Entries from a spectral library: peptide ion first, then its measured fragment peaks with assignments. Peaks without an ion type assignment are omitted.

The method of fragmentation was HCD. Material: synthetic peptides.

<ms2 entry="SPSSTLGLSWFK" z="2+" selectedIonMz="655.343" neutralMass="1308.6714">
<productMz>120.081 129.102 130.086 147.113 157.097 159.092 175.071 185.092 254.113 258.109 272.124 276.121 294.181 341.145 359.156 432.208 442.193 460.203 467.263 480.261 486.259 510.777 545.291 554.296 555.277 563.301 567.293 573.287 602.820 611.827 630.310 646.338 680.377 715.398 725.381 737.398 743.394 812.415 830.422 850.482 951.530 998.496 1016.499 1020.553 1038.562 1107.586 1125.594 1163.571</productMz>
<I>4 3 4 14 45 3 2 52 12 6 24 2 20 15 10 2 18 11 7 15 2 2 32 6 16 3 35 13 6 84 4 39 12 2 5 100 8 3 4 49 40 3 2 3 41 7 72 3</I>
<ann>"imm F" "y1-18" "y1-17" "y1" "a2" "imm W" "int(SS)" "b2" "b3-18" "int(SST-18)" "b3" "int(SST)" "y2" "b4-18" "b4" "a5" "b5-18" "b5" "y8-18^2" "y3" "int(PSSTL)" "y9-18^2" "a6" "y10-18^2" "b6-18" "y10^2" "y4" "b6" "y11-18^2" "y11^2" "b7" "precursor-18^2" "y5" "a8" "b8-18" "y6" "b8" "b9-18" "b9" "y7" "y8" "b10-18" "b10" "y9-18" "y9" "y10-18" "y10" "b11"</ann>
</ms2>
Assignment confidence: 99%

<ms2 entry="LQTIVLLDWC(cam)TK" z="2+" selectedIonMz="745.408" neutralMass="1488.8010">
<productMz>101.071 129.102 130.086 147.113 159.092 187.144 197.129 215.140 225.124 227.175 242.149 248.161 314.211 325.187 326.172 343.197 408.192 594.272 709.298 822.380 935.462 1034.538 1248.674</productMz>
<I>16 55 22 52 26 35 22 37 40 24 100 17 31 63 19 44 58 67 59 65 51 46 25</I>
<ann>"imm Q" "y1-18" "y1-17" "y1" "imm W" "int(TI-28)" "int(TI-18)" "int(TI)" "b2-17" "int(LL)" "b2" "y2" "int(TIV)" "b3-18" "b3-17" "b3" "y3" "y4" "y5" "y6" "y7" "y8" "y10"</ann>
</ms2>
Assignment confidence: 99%